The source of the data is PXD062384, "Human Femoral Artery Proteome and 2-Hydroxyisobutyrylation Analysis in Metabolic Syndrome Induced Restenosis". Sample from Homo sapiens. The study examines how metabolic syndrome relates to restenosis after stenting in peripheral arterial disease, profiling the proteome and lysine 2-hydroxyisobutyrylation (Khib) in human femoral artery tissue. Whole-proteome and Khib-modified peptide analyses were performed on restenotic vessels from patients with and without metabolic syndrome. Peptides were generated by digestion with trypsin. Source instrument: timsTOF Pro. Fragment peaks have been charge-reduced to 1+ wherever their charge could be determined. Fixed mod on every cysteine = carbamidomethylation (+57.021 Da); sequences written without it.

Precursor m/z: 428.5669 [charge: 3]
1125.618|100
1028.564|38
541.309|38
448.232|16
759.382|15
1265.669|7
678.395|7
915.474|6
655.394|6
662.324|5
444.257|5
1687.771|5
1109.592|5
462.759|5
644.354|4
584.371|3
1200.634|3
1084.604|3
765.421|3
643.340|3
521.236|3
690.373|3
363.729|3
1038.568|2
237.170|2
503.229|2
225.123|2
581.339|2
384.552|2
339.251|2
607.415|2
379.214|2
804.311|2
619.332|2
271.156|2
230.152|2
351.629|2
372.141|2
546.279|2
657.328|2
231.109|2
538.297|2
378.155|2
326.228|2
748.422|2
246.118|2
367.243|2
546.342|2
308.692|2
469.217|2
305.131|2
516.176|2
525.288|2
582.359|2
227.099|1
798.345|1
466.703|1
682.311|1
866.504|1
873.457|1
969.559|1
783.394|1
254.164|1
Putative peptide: GTPLRPVDSWR, 0.99
Modified residues: none
Calculated monoisotopic mass: 1282.6782 Da
Precursor mass error: +0.5 ppm
Backbone bonds with an ion: 7 of 10
From protein: [F-actin]-monooxygenase MICAL2 (MICAL2, O94851)
Residues: 623-633
Protein's organism: Homo sapiens
Observed mass: 1282.679 Da
Matched peaks: RP internal (254.164); PLR internal (367.243); y3 (448.232); b10-H2O 2+ (546.279); y5 (662.324); PLRPVD internal (678.395); y6 (759.382); y7 (915.474); y8 (1028.564); b10 (1109.592); y9 (1125.618)